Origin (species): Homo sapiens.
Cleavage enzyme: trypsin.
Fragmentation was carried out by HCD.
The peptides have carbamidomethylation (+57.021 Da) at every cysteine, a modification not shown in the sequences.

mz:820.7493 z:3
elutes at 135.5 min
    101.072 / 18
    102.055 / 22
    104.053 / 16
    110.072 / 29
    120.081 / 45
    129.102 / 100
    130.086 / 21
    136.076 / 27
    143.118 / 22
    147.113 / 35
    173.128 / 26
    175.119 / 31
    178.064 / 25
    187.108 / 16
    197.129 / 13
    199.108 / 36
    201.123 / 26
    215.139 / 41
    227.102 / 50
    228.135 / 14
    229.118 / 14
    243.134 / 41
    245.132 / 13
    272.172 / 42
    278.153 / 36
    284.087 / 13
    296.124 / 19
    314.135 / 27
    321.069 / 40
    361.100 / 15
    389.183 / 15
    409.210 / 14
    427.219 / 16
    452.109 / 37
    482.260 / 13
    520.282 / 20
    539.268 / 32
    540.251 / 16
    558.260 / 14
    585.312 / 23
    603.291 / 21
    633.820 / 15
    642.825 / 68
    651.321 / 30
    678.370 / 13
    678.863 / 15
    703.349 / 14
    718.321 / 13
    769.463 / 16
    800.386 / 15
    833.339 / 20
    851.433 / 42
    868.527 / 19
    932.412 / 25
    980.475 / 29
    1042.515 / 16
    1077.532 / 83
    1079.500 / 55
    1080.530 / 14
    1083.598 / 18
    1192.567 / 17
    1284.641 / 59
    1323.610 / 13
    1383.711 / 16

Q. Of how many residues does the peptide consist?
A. Its length is 21 residues.

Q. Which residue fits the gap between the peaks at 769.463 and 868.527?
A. The residue mass of valine (V) is 99.068, which matches the gap of 99.064.

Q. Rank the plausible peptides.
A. LELRKEVEGDDVPESIMLEMK
ID confidence: 99%

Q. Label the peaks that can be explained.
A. 102.055 E immonium, 104.053 M immonium, 129.102 y1-H2O, 130.086 y1-NH3, 147.113 y1, 215.139 a2, 243.134 b2, 278.153 y2, 296.124 int(PES-H2O), 314.135 int(PES), 389.183 y3-H2O, 427.219 int(PESI), 520.282 y4, 539.268 y9++, 558.260 int(PESIM), 585.312 b10++, 633.820 b11-H2O++, 642.825 b11++, 651.321 y5, 769.463 b6, 851.433 y7, 868.527 b7, 980.475 y8, 1077.532 y9, 1284.641 b11, 1383.711 b12

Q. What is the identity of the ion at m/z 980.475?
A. m/z 980.475 is assigned as y8, that is, the last 8 residues (ESIMLEMK), charge 1+.